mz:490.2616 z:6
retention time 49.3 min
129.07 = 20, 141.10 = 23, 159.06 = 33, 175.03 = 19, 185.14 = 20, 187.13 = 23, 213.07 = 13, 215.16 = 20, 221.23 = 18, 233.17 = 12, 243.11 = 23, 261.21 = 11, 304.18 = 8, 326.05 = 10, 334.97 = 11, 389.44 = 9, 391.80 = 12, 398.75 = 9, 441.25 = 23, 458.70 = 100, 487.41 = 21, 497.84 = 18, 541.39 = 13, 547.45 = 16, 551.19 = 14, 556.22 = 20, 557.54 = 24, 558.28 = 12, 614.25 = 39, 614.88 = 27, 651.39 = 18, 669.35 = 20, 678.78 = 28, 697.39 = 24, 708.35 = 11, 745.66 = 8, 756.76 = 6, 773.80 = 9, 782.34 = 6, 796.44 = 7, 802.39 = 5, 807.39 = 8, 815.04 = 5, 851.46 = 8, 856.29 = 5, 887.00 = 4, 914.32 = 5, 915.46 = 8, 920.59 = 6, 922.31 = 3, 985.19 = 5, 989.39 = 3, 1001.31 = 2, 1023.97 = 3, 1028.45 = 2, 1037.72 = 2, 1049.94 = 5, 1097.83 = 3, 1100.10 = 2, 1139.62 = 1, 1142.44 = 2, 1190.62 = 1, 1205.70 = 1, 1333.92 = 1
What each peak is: 175.03 is y1; 304.18 is y2; 441.25 is y3; 221.23 is y3^2+; 556.22 is y4; 669.35 is y5; 782.34 is y6; 391.80 is y6^2+; 497.84 is y8^2+; 1205.70 is y10; 745.66 is y12^2+; 887.00 is y15^2+; 187.13 is b2; 558.28 is b5; 547.45 is b9^2+; 756.76 is b20^3+; 651.39 is y5-18; 697.39 is b6-17; 159.06 is a2; 851.46 is b7 or y14^2+; 487.41 is parent-18^6+
Sequence: GEEELRHLEAALVKRPNPDILDHER 99%
Modified residues: none | Elemental formula: C126H206N40O41 | Calculated monoisotopic mass: 2935.5264 Da | Matched intensity: 38% | Bond coverage: 13 of 24 | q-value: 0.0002 | Protein: Serine/arginine repetitive matrix protein 2 (Srrm2, Q8BTI8) | Organism: Mus musculus | Measured neutral mass: 2935.526 Da

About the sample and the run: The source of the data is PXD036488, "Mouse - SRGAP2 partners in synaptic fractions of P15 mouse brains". The sample originates from Mus musculus. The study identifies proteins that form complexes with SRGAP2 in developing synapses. Cleavage enzyme: trypsin. Fragmentation by HCD; spectra measured on Orbitrap Fusion. The fragment scans are low resolution (about ±0.5 m/z).